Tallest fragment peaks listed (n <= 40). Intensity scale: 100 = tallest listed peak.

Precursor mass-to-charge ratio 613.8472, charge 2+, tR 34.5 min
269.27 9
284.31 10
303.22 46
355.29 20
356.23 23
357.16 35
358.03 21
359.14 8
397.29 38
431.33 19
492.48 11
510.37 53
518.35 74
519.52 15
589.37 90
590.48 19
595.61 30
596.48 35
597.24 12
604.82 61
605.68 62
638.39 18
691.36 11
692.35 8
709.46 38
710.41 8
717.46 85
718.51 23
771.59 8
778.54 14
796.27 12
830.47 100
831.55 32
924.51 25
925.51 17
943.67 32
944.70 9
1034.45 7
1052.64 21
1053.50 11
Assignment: SPVILQASQGAR [confident]
Mods: none | Molecular formula: C52H91N17O17 | Calculated monoisotopic mass: 1225.6779 Da | Error: +1.6 ppm | Share of listed intensity explained: 76% | Bonds covered: 8 of 11 | Protein match: Fructose-bisphosphate aldolase (SAMN02745229_02846, A0A1M5ZZD1) | Protein positions: 43-54 | Protein's organism: Butyrivibrio fibrisolvens | Neutral mass: 1225.680 Da | Order not shown by the fragments: S1-V3, G10-A11
Peak assignments: 830.47 y(8), 589.37 y(6), 717.46 y(7), 518.35 y(5), 604.82 precursor-H2O²⁺, 510.37 b(5), 303.22 y(3), 709.46 b(7), 397.29 b(4), 943.67 y(9), 831.55 y(8) isotope, 924.51 b(9), 718.51 y(7) isotope, 1052.64 b(11), 431.33 y(4), 590.48 y(6) isotope, 638.39 b(6), 925.51 b(9) isotope, 519.52 y(5) isotope, 778.54 b(8)-H2O, 691.36 b(7)-H2O, 1053.50 b(11) isotope, 492.48 b(5)-H2O, 284.31 b(3), 944.70 y(9) isotope, 710.41 b(7) isotope, 1034.45 b(11)-H2O

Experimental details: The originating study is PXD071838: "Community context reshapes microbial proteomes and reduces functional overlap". Enzyme: trypsin. Fragmentation mode: CID. Fragment tolerance: 0.5 m/z.